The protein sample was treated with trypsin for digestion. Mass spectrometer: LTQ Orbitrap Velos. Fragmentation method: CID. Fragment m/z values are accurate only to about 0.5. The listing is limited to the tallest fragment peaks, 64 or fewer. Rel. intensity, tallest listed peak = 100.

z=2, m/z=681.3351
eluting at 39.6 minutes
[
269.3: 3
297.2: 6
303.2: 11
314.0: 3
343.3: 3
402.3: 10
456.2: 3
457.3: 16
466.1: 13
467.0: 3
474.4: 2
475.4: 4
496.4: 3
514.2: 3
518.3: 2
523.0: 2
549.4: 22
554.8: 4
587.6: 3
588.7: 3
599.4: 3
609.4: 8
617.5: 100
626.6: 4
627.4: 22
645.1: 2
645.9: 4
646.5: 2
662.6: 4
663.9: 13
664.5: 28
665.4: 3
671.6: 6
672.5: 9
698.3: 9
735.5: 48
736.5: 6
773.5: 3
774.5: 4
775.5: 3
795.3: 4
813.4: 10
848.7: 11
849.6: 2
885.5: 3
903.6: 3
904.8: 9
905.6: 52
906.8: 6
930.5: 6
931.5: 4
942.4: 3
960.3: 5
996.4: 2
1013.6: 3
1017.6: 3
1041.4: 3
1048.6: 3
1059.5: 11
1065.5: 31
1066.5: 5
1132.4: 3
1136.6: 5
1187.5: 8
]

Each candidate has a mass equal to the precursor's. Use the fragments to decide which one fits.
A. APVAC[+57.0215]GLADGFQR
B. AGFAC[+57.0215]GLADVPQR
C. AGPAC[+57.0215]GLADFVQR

Choice C, AGPAC[+57.0215]GLADFVQR.

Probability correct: 0.99
Assigned peaks: 269.3 a4+; 297.2 b4+; 303.2 y2+; 402.3 y3+; 457.3 b5+; 496.4 b6-H2O+; 514.2 b6+; 549.4 y4+; 609.4 b7-H2O+; 617.5 y11++; 627.4 b7+; 664.5 y5+; 665.4 y5+ isotope; 672.5 precursor-H2O++; 698.3 b8+; 735.5 y6+; 736.5 y6+ isotope; 795.3 b9-H2O+; 813.4 b9+; 848.7 y7+; 849.6 y7+ isotope; 905.6 y8+; 906.8 y8+ isotope; 942.4 b10-H2O+; 1041.4 b11-H2O+; 1048.6 y9-NH3+; 1059.5 b11+; 1065.5 y9+; 1066.5 y9+ isotope; 1136.6 y10+; 1187.5 b12+